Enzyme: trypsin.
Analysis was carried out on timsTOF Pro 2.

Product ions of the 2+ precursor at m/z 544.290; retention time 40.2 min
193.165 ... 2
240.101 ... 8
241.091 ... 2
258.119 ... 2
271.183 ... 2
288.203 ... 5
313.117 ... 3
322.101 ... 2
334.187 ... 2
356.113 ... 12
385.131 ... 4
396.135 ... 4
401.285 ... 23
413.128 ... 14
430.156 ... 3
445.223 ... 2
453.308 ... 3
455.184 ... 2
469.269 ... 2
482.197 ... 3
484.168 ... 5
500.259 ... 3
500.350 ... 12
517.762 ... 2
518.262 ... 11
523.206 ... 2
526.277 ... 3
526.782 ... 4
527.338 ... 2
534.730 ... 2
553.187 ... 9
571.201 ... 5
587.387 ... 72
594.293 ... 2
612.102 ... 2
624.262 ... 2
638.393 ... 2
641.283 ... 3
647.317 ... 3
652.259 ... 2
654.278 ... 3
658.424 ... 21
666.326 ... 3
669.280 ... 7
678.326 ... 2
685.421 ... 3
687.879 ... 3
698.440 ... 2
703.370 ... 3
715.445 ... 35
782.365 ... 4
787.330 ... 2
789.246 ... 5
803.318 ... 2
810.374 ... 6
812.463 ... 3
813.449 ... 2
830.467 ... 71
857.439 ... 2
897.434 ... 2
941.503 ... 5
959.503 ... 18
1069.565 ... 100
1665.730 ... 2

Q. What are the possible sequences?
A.
1. QEN[Deamidated]GASVILR | 0.99

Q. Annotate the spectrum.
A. 587.387: y5+, 830.467: y8+, 715.445: y7+, 401.285: y3+, 658.424: y6+, 959.503: y9+, 413.128: b4-NH3+, 500.350: y4+, 356.113: b3-NH3+, 240.101: b2-H2O+, 669.280: b7-H2O+, 484.168: b5-NH3+, 941.503: y9-H2O+, 571.201: b6-NH3+, 288.203: y2+, 782.365: b8-H2O+, 812.463: y8-H2O+, 430.156: b4+, 813.449: y8-NH3+

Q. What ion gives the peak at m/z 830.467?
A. Identity of m/z 830.467: y8+ - the last 8 residues (NGASVILR), charge 1+.